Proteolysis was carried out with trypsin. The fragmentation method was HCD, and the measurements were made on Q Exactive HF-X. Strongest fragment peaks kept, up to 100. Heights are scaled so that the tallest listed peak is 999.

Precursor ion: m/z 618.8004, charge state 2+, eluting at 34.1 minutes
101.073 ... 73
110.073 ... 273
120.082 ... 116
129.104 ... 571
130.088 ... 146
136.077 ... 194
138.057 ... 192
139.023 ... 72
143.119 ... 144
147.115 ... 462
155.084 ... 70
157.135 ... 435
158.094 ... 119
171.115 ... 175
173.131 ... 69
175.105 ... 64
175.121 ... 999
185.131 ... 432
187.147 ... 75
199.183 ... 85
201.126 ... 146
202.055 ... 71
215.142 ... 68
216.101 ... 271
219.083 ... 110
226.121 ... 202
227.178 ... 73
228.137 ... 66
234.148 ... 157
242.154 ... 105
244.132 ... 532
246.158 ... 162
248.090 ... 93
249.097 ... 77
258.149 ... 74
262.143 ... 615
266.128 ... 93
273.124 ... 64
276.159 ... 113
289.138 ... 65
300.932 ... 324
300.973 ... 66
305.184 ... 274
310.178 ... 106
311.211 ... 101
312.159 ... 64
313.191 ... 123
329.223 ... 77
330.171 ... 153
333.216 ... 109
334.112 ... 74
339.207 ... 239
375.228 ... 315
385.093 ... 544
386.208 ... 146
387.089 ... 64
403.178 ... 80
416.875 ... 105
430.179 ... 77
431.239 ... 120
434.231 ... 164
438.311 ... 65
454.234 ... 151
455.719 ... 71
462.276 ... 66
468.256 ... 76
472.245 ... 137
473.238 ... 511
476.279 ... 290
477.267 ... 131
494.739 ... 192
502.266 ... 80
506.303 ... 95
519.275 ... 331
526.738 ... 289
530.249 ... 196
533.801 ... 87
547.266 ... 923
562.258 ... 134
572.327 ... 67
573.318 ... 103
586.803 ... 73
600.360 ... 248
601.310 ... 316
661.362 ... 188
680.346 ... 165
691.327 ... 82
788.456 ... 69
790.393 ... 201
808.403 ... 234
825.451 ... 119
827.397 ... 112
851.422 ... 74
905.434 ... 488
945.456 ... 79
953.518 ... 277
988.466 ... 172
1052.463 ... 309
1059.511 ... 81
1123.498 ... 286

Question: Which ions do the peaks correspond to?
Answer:
- y1-H2O, 129.104
- y8, 905.434
- y1, 147.115
- a2, 157.135
- b2, 185.131
- y9, 1052.463
- y9++, 526.738
- y10, 1123.498
- y3, 305.184
- y9-CH4SO++, 494.739
- y6, 661.362
- y9-CH4SO, 988.466
- y4, 434.231
- y1-NH3, 130.088
- y10++, 562.258
- y10-CH4SO, 1059.511
- int. AM(+15.99)D, 334.112
- p-CH4SO++, 586.803

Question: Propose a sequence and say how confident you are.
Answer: IAM(+15.99)DENLEGTK
Probability: 99%

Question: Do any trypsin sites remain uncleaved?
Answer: None present.

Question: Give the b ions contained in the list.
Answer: b2.